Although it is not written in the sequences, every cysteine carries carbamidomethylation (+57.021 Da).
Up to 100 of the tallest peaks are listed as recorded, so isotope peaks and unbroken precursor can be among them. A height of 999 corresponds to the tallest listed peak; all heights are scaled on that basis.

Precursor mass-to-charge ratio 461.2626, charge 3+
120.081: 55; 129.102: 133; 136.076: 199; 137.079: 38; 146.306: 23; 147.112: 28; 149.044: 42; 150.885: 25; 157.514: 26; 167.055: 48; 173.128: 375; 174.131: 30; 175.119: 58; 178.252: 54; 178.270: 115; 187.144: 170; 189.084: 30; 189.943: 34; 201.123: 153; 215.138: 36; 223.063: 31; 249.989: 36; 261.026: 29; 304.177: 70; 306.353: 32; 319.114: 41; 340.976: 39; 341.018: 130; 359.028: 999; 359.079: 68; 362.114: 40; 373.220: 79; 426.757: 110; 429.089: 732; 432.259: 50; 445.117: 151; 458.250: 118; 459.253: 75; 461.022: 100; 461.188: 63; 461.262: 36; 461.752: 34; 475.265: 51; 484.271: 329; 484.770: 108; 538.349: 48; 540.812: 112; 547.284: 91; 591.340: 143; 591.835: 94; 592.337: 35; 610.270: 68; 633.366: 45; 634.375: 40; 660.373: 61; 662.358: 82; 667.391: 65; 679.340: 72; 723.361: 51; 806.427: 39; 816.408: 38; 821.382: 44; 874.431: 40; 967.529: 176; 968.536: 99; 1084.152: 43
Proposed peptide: SLTIN[Deamidated]GKEHLLR (0.99)
Chemical formula: C60H104N18O19; Bonds covered: 7 of 11; Source protein: Isoform B of DnaJ homolog subfamily B member 6 (Dnajb6, O54946-2); Position in protein: 227-238; Residues the ladder does not order: S1-L2, G6-K7, H9-L11
Assignments: a2 = 173.128; a2 isotope = 174.131; y1 = 175.119; b2 = 201.123; y7++ = 426.757; y8-H2O++ = 475.265; y8++ = 484.271; y8++ isotope = 484.770; y4 = 538.349; y9++ = 540.812; y10++ = 591.340; y5 = 667.391; y8 = 967.529; y8 isotope = 968.536

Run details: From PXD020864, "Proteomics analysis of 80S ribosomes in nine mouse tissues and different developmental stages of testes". Organism(s): Mus musculus. Sample conditions: material: brain; time: adult; extract: 80S ribosome (monosome) proteins. Protease: trypsin. Precursors were fragmented using HCD; instrument: Orbitrap Fusion Lumos.